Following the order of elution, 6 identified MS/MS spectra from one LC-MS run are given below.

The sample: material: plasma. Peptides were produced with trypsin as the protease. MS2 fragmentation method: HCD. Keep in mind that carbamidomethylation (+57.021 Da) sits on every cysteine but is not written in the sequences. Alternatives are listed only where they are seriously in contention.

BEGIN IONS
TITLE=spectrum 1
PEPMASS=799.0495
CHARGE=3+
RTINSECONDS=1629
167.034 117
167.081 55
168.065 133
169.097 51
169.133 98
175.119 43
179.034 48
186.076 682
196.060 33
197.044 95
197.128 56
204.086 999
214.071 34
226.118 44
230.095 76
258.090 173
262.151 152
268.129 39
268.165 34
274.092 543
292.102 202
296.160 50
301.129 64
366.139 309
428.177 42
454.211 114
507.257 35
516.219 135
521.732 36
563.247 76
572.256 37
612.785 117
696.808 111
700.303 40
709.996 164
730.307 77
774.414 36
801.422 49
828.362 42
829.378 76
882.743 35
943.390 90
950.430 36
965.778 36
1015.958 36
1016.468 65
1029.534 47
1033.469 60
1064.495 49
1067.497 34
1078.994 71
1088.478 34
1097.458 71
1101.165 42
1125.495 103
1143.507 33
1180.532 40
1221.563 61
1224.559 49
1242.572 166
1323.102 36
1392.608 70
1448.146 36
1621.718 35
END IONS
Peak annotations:
mz,ion
175.119,y1 +R
262.151,y2 +S
730.307,y6
829.378,y7 +V
1088.478,y9 +CV
1621.718,y14
1015.958,y18^2
1064.495,y19^2 +P
709.996,y19^3
197.128,b2 +VP
268.165,b3 +A
774.414,b8
1067.497,b20^2
169.133,a2
1016.468,y18^2 isotope
Putative peptide: VPAPPSPQPATYTCVVSHEDSR
Conf.: 0.90

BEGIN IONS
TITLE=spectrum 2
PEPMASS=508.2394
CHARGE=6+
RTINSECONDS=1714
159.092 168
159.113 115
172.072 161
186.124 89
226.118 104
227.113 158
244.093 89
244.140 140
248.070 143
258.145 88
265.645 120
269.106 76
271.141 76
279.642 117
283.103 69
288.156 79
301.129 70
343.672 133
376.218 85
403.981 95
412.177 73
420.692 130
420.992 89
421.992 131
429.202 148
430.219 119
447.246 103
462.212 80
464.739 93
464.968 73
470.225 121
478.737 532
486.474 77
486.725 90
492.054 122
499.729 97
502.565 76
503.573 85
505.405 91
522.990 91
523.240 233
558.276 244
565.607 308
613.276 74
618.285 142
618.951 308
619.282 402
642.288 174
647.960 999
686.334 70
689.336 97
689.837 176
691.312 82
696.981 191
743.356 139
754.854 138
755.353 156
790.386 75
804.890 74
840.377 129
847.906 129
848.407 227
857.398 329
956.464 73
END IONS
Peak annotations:
mz,ion
376.218,y3 +TQK
226.118,y5^3 +HY
790.386,y6 +N
689.336,y11^2
754.854,y12^2 +M
503.573,y12^3
847.906,y14^2 +SV
565.607,y14^3
618.951,y15^3 +C
647.960,y16^3 +S
696.981,y17^3 +F
244.140,b2 +SR
430.219,b3 +W
558.276,b4 +Q
279.642,b4^2
686.334,b5 +Q
343.672,b5^2
743.356,b6 +G
857.398,b7 +N
429.202,b7^2
956.464,b8 +V
478.737,b8^2
258.145,y2-NH3
227.113,b2-NH3
840.377,b7-NH3
420.692,b7-NH3^2
470.225,b8-NH3^2
505.405,precursor-NH3^6
172.072,int(GN)
248.070,int(SC)
269.106,int(MH)
271.141,int(GNV)
301.129,int(HY)
159.092,immonium W
619.282,y15^3 isotope
755.353,y12^2 isotope
848.407,y14^2 isotope
Putative peptide: SRWQQGNVFSCSVMHEALHNHYTQK
Conf.: 0.99

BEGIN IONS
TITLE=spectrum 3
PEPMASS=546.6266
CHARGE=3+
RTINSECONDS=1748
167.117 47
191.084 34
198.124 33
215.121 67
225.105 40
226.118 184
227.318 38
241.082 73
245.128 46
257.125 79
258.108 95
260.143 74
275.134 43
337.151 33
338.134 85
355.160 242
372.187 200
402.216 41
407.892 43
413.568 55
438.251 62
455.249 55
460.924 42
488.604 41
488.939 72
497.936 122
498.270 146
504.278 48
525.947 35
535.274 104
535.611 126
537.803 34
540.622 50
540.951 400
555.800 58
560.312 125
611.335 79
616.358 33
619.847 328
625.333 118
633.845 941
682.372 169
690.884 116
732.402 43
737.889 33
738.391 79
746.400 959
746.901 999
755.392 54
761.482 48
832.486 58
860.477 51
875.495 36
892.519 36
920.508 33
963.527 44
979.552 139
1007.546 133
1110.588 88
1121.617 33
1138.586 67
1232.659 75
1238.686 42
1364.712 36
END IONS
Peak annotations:
mz,ion
275.134,y2 +QQ
372.187,y3 +P
755.392,y12^2
260.143,b2 +KM
875.495,b7
438.251,b7^2
560.312,b9^2 +PF
633.845,b10^2 +F
682.372,b11^2 +P
746.400,b12^2 +Q
257.125,y2-H2O
258.108,y2-NH3
355.160,y3-NH3
625.333,b10-NH3^2
737.889,b12-NH3^2
540.622,precursor-H2O^3
540.951,precursor-NH3^3
198.124,int(PQ-CO)
226.118,int(PQ)
245.128,int(PF)
746.901,b12^2 isotope
Putative peptide: KMSMKIRPFFPQQ
Conf.: 0.99

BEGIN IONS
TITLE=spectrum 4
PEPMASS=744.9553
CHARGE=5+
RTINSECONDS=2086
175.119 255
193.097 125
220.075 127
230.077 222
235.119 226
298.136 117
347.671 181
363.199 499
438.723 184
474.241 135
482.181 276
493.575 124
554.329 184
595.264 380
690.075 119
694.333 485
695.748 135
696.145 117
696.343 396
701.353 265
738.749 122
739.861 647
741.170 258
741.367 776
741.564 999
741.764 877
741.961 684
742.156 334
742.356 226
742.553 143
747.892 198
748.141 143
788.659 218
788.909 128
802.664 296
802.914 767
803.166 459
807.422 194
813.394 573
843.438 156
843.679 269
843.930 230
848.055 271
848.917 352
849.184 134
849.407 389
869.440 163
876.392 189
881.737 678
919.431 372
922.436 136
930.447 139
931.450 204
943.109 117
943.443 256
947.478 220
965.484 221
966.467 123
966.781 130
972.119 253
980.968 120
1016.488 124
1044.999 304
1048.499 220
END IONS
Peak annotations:
mz,ion
175.119,y1 +R
363.199,y3 +TS
696.343,y11^2
739.861,y12^2 +S
493.575,y12^3
813.394,y13^2 +F
848.917,y14^2 +A
930.447,y15^2 +Y
980.968,y16^2 +T
1016.488,y17^2 +A
1044.999,y18^2 +G
848.055,y22^3
881.737,y23^3 +T
919.431,y24^3 +L
943.109,y25^3 +A
972.119,y26^3 +S
482.181,b4
595.264,b5 +L
298.136,b5^2
694.333,b6 +V
347.671,b6^2
807.422,b7 +L
965.484,b9 +SA
931.450,b18^2
1048.499,b20^2 +YA
438.723,b8-H2O^2
947.478,b9-H2O
474.241,b9-H2O^2
922.436,b18-H2O^2
220.075,a2
230.077,int(DN)
235.119,int(PH)
943.443,y25^3 isotope
Putative peptide: CSPHLVLSALTSDNHGATYAFSGTHYWRLDTSR
Conf.: 0.99

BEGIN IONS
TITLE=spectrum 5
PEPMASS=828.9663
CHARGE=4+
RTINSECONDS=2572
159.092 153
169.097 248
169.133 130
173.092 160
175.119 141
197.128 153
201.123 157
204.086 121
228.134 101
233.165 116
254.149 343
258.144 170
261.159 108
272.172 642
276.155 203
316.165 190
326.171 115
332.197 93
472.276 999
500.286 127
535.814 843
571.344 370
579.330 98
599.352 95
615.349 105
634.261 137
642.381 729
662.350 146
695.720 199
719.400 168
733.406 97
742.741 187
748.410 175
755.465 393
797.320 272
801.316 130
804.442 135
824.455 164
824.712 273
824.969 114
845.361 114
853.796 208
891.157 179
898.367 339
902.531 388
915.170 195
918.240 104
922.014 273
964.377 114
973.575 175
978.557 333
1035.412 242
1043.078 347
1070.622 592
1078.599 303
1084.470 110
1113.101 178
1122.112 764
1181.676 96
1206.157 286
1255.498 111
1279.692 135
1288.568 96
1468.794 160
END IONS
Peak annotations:
mz,ion
276.155,y2 +EK
472.276,y4 +PV
571.344,y5 +V
642.381,y6 +A
755.465,y7 +L
902.531,y8 +F
973.575,y9 +A
1070.622,y10 +P
535.814,y10^2
579.330,y11^2 +S
173.092,b2 +AT
662.350,b6
922.014,b16^2
978.557,b17^2 +L
1043.078,b18^2 +E
695.720,b18^3
1078.599,b19^2 +A
719.400,b19^3
1122.112,b20^2 +S
748.410,b20^3
1206.157,b22^2 +PA
804.442,b22^3
1279.692,b23^2 +F
891.157,b24^3 +L
258.144,y2-H2O
254.149,b3-H2O
1113.101,b20-H2O^2
824.455,precursor-H2O^4
824.712,precursor-NH3^4
169.097,int(PA)
169.133,int(VP-CO)
197.128,int(VP)
201.123,int(TV)
228.134,int(LN)
233.165,int(FL-CO)
261.159,int(FL)
316.165,int(PAF)
326.171,int(PVE)
332.197,int(AFL)
500.286,int(PAFLA)
599.352,int(PAFLAV)
824.969,precursor-NH3^4 isotope
Putative peptide: ATVLNYLPKCIRVSVQLEASPAFLAVPVEK
Conf.: 0.90

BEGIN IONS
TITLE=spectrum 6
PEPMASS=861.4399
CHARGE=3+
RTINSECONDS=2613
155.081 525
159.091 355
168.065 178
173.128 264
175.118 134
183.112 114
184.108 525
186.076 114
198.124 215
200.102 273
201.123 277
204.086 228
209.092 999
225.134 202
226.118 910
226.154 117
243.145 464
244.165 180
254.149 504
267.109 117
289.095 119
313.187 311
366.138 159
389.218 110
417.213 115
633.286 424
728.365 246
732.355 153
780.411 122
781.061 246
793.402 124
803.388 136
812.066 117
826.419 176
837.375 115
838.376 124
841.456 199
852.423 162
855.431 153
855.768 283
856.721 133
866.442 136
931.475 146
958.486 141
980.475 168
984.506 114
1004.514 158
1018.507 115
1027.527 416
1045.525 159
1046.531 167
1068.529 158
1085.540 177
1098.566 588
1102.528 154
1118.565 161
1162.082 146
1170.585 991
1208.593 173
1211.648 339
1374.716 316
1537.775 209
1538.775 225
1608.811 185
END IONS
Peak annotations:
mz,ion
728.365,y6
841.456,y7 +I
1027.527,y8 +W
1098.566,y9 +A
1211.648,y10 +L
1374.716,y11 +Y
1537.775,y12 +Y
1608.811,y13 +A
1170.585,y20^2
243.145,b2 +NK
1045.525,b10
1208.593,b11 +Y
1162.082,y20-NH3^2
225.134,b2-H2O
226.118,b2-NH3
855.431,precursor-H2O^3
855.768,precursor-NH3^3
155.081,int(PG)
173.128,int(TV-CO)
183.112,int(TV-H2O)
201.123,int(TV)
226.154,int(KP)
254.149,int(PGV)
267.109,int(EH)
417.213,int(PGVY)
633.286,int(PGVYTD)
159.091,immonium W
1046.531,b10 isotope
1538.775,y12 isotope
Putative peptide: NKPGVYTDVAYYLAWIREHTVS
Conf.: 0.90